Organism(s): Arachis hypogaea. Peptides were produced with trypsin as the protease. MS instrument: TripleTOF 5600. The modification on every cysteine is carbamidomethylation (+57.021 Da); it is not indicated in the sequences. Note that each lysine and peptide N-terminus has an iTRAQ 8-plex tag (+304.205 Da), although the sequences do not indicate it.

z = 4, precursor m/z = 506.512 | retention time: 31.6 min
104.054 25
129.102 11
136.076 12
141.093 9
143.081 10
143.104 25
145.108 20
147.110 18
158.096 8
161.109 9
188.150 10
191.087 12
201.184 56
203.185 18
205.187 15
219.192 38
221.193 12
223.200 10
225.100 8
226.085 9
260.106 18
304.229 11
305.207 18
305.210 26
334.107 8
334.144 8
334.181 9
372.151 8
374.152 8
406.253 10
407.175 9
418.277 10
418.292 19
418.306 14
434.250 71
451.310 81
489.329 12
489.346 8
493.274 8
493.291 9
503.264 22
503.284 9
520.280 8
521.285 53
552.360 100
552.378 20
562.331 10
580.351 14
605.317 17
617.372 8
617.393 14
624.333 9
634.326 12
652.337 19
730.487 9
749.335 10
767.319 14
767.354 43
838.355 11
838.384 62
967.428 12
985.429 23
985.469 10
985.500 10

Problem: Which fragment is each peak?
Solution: y1 (451.310) | y2 (552.360) | b1 (434.250) | b2 (521.285) | b3 (652.337) | b4 (767.354) | b5 (838.384) | b6 (985.469) | b2-H2O (503.284) | b3-H2O (634.326) | b4-H2O (749.335) | b6-H2O (967.428) | a1 (406.253) | a2 (493.291) | a3 (624.333) | int(MQ) (260.106) | int(SMD) (334.107) | int(FMQ) (407.175) | imm. M (104.054) | whole tag (305.210)

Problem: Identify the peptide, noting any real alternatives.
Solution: ESMDAFMQNITK [confident]

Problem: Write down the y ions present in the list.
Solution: y1 and y2.

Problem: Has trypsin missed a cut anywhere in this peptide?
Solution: No, none.